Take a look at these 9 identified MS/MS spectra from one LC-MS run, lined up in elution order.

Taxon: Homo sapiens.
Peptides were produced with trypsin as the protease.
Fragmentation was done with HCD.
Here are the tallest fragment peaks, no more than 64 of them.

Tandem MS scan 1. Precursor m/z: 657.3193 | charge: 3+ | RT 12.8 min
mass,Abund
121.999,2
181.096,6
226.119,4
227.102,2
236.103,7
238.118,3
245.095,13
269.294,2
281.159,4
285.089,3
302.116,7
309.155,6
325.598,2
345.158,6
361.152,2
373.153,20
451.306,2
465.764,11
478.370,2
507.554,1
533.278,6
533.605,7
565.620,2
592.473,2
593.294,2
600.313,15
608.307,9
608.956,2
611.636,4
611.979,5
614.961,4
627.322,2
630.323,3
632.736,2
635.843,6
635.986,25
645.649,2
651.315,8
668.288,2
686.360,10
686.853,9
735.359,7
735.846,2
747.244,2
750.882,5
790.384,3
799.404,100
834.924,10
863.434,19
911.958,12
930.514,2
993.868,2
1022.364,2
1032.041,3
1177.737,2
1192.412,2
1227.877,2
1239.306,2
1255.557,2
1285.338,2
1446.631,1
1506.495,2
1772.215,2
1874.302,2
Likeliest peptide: M(ox)PGAPETAPGDGAGASRQRK
Certainty: very likely
Mods: oxidation on M1; Cleavages seen: 8 of 19
Marked peaks: 181.096 is b2-CH4SO+, 226.119 is int PGA, 227.102 is int PE, 238.118 is b3-CH4SO+, 245.095 is b2+, 302.116 is b3+, 309.155 is b4-CH4SO+, 345.158 is a4+, 373.153 is b4+, 465.764 is y9++, 600.313 is y12++, 608.307 is y19+++, 627.322 is y13-NH3++, 635.986 is p-CH4SO+++, 651.315 is p-H2O+++, 686.360 is y14++, 750.882 is y15++, 799.404 is y16++, 834.924 is y17++, 863.434 is y18++, 911.958 is y19++, 930.514 is y9+

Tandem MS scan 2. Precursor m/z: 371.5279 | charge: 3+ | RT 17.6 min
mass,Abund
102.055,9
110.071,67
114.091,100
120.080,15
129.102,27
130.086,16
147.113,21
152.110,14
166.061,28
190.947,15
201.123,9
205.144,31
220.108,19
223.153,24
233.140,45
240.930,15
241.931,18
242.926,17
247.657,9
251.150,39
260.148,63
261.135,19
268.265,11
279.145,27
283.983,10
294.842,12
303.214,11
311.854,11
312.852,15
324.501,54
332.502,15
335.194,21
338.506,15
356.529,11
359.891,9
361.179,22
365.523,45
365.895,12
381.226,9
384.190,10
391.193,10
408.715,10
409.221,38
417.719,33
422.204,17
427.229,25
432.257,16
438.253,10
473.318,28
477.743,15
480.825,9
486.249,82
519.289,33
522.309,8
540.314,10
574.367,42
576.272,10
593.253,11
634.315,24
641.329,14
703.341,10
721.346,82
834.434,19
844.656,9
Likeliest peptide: (ac)-VHLSDSERK
Certainty: near certain
Mods: acetylation on the N-terminus; Cleavages seen: 8 of 8
Marked peaks: 102.055 is imm(E), 110.071 is imm(H), 114.091 is a1+, 129.102 is y1-H2O+, 130.086 is y1-NH3+, 147.113 is y1+, 152.110 is y2++, 201.123 is int LS, 251.150 is a2+, 260.148 is y4++, 261.135 is b2-H2O+, 279.145 is b2+, 303.214 is y2+, 324.501 is y8+++, 361.179 is y6++, 365.523 is p-H2O+++, 408.715 is y7-H2O++, 417.719 is y7++, 432.257 is y3+, 486.249 is y8++, 519.289 is y4+, 576.272 is b5-H2O+, 634.315 is y5+, 703.341 is y6-H2O+, 721.346 is y6+, 834.434 is y7+

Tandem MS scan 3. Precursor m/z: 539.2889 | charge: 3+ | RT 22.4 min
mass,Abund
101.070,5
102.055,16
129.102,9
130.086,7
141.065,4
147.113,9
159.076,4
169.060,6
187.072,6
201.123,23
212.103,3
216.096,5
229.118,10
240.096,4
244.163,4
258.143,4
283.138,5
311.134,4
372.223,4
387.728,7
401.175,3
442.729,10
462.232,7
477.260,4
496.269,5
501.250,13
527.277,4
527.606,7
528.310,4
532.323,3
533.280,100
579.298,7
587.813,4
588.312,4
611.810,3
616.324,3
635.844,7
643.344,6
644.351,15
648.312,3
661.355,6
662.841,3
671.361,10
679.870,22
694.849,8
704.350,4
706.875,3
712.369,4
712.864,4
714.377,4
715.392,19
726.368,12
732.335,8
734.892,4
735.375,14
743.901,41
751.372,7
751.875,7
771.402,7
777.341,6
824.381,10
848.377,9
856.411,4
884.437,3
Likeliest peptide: EGAALREDLERTQK
Certainty: very likely
Mods: none; Cleavages seen: 9 of 13
Marked peaks: 101.070 is imm(Q), 102.055 is a1+, 129.102 is y1-H2O+, 130.086 is y1-NH3+, 147.113 is y1+, 159.076 is a2+, 169.060 is b2-H2O+, 187.072 is b2+, 201.123 is int DL-CO, 229.118 is int DL, 240.096 is b3-H2O+, 258.143 is y2-NH3+, 311.134 is b4-H2O+, 387.728 is y6++, 477.260 is y12+++, 496.269 is y13+++, 501.250 is y8-NH3++, 532.323 is y4+, 533.280 is p-H2O+++, 579.298 is y9-NH3++, 587.813 is y9++, 588.312 is y9++ iso1, 611.810 is b11-H2O++, 635.844 is y10-NH3++, 643.344 is y5-H2O+, 644.351 is y10++, 661.355 is y5+, 662.841 is b12-NH3++, 671.361 is y11-NH3++, 679.870 is y11++, 706.875 is y12-NH3++, 715.392 is y12++, 726.368 is b13-H2O++, 734.892 is y13-H2O++, 735.375 is b13++, 743.901 is y13++, 824.381 is b8-H2O+

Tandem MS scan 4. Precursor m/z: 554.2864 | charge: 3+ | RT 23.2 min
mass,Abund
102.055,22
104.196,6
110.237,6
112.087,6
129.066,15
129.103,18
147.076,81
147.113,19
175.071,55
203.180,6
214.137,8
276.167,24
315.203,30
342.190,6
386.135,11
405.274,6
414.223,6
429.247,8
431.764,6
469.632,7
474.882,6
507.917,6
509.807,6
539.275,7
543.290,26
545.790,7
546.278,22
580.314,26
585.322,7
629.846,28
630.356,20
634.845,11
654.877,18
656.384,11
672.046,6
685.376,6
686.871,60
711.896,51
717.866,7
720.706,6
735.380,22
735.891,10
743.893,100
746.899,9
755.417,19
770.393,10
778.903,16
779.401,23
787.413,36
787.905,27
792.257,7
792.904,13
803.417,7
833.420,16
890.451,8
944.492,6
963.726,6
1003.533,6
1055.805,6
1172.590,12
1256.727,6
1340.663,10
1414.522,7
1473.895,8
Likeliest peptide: SSNNVRISM(ox)INNPAK
Certainty: near certain
Mods: oxidation on M9; Cleavages seen: 13 of 14
Marked peaks: 112.087 is imm(R-NH3), 129.103 is y1-H2O+, 147.076 is a2+, 147.113 is y1+, 175.071 is b2+, 315.203 is y3+, 386.135 is b4-NH3+, 429.247 is y4+, 543.290 is y5+, 580.314 is y10++, 629.846 is y11++, 654.877 is y12-CH4SO++, 656.384 is y6+, 686.871 is y12++, 711.896 is y13-CH4SO++, 735.380 is y13-NH3++, 743.893 is y13++, 755.417 is y14-CH4SO++, 778.903 is y14-NH3++, 779.401 is y14-NH3++ iso1, 787.413 is y14++, 803.417 is y7+, 890.451 is y8+, 1003.533 is y9+

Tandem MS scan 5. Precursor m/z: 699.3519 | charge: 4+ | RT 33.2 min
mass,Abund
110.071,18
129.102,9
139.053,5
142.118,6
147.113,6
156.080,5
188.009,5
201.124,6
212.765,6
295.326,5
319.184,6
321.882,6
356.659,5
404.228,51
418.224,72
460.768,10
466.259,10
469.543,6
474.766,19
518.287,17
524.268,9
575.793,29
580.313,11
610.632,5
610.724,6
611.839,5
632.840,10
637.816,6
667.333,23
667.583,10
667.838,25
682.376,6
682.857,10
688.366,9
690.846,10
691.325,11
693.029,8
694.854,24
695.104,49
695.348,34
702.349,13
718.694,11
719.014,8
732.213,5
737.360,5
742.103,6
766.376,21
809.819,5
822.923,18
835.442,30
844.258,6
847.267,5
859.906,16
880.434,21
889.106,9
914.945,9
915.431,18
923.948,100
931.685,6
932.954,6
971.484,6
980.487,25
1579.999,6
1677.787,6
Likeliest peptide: IRELEGHISDLQEDLDSERAARNK
Certainty: very likely
Mods: none; Cleavages seen: 11 of 23
Marked peaks: 110.071 is imm(H), 129.102 is y1-H2O+, 147.113 is y1+, 201.124 is int IS, 418.224 is b7++, 466.259 is y8++, 474.766 is b8++, 518.287 is b9++, 575.793 is b10++, 580.313 is y10++, 637.816 is y11++, 694.854 is p-H2O++++, 695.104 is p-NH3++++, 702.349 is y12++, 718.694 is y19+++, 766.376 is y13++, 822.923 is y14++, 835.442 is b7+, 880.434 is y15++, 914.945 is y16-H2O++, 915.431 is y16-NH3++, 923.948 is y16++, 971.484 is y17-H2O++, 980.487 is y17++

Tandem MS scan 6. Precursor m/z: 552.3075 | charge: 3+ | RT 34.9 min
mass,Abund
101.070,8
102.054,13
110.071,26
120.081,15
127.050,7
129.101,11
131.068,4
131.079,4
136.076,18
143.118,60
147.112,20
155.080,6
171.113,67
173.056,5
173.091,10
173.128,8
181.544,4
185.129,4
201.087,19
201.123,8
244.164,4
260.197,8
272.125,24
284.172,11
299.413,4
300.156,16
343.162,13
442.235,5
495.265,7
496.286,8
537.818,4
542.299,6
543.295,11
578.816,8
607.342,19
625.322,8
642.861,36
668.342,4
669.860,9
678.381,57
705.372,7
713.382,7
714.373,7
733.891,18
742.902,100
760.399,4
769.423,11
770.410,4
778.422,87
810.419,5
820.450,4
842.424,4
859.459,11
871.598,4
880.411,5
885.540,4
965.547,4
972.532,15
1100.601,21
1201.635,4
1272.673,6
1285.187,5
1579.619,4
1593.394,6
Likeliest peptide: VAEAAIQIFRNTGHK
Certainty: near certain
Mods: none; Cleavages seen: 11 of 14
Marked peaks: 101.070 is imm(Q), 102.054 is imm(E), 110.071 is imm(H), 120.081 is imm(F), 129.101 is y1-H2O+, 143.118 is a2+, 147.112 is y1+, 171.113 is b2+, 173.091 is int AE-CO, 185.129 is int AI, 201.087 is int AE, 272.125 is int AEA, 284.172 is y2+, 300.156 is b3+, 343.162 is int AEAA, 442.235 is b5+, 542.299 is y9-NH3++, 607.342 is b11++, 642.861 is y11++, 669.860 is y12-NH3++, 678.381 is y12++, 733.891 is y13-H2O++, 742.902 is y13++, 769.423 is y14-H2O++, 778.422 is y14++, 842.424 is y7-NH3+, 859.459 is y7+, 972.532 is y8+, 1100.601 is y9+

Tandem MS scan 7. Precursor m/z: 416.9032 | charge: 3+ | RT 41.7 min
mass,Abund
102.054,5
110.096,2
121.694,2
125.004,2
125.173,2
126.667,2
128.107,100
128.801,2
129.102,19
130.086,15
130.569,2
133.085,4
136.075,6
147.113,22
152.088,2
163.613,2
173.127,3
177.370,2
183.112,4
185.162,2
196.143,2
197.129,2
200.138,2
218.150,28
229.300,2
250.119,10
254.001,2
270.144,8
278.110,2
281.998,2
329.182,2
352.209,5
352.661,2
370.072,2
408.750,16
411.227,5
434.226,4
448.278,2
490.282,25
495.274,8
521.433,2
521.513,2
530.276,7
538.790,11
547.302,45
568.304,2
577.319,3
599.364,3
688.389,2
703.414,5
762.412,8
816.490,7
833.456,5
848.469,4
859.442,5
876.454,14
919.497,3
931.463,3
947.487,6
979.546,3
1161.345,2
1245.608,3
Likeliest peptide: (ac)-LNYLRISEAK
Certainty: near certain
Mods: acetylation on the N-terminus; Cleavages seen: 7 of 9
Marked peaks: 102.054 is imm(E), 128.107 is a1+, 129.102 is y1-H2O+, 130.086 is y1-NH3+, 136.075 is imm(Y), 147.113 is y1+, 200.138 is y2-H2O+, 218.150 is y2+, 270.144 is b2+, 329.182 is y3-H2O+, 352.209 is y6++, 408.750 is y7++, 411.227 is p-NH3+++, 434.226 is y4+, 490.282 is y8++, 530.276 is y5-NH3+, 538.790 is y9-NH3++, 547.302 is y5+, 703.414 is y6+, 816.490 is y7+, 979.546 is y8+

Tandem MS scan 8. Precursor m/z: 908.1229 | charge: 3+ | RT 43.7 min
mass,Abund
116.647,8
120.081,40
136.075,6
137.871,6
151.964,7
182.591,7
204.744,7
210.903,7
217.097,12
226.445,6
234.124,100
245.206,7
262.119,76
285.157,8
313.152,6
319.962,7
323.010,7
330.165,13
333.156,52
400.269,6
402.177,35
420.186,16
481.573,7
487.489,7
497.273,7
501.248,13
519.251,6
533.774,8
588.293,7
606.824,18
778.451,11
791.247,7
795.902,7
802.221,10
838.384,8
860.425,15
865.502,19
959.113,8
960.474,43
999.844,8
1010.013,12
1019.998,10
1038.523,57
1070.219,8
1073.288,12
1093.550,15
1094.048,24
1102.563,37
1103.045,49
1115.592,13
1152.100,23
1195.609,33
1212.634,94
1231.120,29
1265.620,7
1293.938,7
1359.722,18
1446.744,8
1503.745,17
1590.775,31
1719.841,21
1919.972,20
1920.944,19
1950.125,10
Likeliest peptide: NFASVQGVSLESGSFPSYSAYRIQK
Certainty: near certain
Mods: none; Cleavages seen: 16 of 24
Marked peaks: 120.081 is imm(F), 136.075 is imm(Y), 234.124 is a2+, 262.119 is b2+, 285.157 is int VQG, 330.165 is int SLE, 333.156 is b3+, 402.177 is b4-H2O+, 420.186 is b4+, 501.248 is b5-H2O+, 519.251 is b5+, 606.824 is y10++, 778.451 is y6+, 795.902 is y14++, 860.425 is y15++, 865.502 is y7+, 960.474 is y17++, 1010.013 is y18++, 1038.523 is y19++, 1093.550 is y20-H2O++, 1094.048 is y20-NH3++, 1102.563 is y20++, 1115.592 is y9+, 1152.100 is y21++, 1195.609 is y22++, 1212.634 is y10+, 1231.120 is y23++, 1359.722 is y11+, 1446.744 is y12+, 1503.745 is y13+, 1590.775 is y14+, 1719.841 is y15+, 1919.972 is y17+

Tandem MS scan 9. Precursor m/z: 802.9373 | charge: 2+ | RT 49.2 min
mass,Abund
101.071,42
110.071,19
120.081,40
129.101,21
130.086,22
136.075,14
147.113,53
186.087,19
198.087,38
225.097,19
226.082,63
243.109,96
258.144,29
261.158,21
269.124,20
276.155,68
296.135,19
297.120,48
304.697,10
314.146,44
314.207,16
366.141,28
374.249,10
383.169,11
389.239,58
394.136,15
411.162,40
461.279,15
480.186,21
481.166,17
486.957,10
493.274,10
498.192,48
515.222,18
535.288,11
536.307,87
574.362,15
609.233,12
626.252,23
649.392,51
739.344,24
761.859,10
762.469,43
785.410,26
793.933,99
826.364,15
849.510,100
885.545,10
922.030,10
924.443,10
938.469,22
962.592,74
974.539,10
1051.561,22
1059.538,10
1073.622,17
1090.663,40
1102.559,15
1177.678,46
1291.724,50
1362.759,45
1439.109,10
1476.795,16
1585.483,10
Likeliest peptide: QNANSQLSILFIEK
Certainty: near certain
Mods: none; Cleavages seen: 13 of 13
Marked peaks: 101.071 is a1+, 120.081 is imm(F), 129.101 is y1-H2O+, 130.086 is y1-NH3+, 147.113 is y1+, 186.087 is int NA, 225.097 is b2-H2O+, 226.082 is b2-NH3+, 243.109 is b2+, 258.144 is y2-H2O+, 261.158 is int LF, 276.155 is y2+, 296.135 is b3-H2O+, 297.120 is b3-NH3+, 314.146 is b3+, 314.207 is int LSI, 389.239 is y3+, 411.162 is b4-NH3+, 461.279 is int SILF, 498.192 is b5-NH3+, 515.222 is b5+, 536.307 is y4+, 626.252 is b6-NH3+, 649.392 is y5+, 739.344 is b7-NH3+, 762.469 is y6+, 793.933 is p-H2O++, 826.364 is b8-NH3+, 849.510 is y7+, 938.469 is b9-H2O+, 962.592 is y8+, 1051.561 is b10-H2O+, 1073.622 is y9-NH3+, 1177.678 is y10+, 1291.724 is y11+, 1362.759 is y12+, 1476.795 is y13+